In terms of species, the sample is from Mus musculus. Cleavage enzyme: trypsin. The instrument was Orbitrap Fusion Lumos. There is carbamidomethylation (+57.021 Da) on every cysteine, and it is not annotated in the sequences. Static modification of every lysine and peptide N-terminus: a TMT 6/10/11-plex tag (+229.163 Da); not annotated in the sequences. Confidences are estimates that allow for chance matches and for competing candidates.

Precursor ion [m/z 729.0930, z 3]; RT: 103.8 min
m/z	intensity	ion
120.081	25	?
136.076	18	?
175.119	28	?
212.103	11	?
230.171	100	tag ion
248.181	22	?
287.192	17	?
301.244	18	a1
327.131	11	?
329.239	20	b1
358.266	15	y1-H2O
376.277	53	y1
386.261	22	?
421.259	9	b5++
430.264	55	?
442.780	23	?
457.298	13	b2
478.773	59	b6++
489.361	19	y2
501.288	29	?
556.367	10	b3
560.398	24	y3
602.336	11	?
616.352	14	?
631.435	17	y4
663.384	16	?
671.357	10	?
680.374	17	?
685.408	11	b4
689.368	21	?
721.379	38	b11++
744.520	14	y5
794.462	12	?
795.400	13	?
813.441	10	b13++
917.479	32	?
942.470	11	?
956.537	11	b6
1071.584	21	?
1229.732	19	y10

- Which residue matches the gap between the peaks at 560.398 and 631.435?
  The gap comes to 71.037. The residue that fits is alanine (A), residue mass 71.037.

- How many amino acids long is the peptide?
  Residue count: 16.

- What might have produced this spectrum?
  #1 VQVERDGLAEDLAALK, 0.99

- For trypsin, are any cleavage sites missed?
  Cleavage did not occur after R5; the total is 1.

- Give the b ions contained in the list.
  b1, b2, b3, b4, b5, b6, b11 and b13.

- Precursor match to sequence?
  Taking 729.0913 as the calculated m/z, the error equals +2.4 ppm.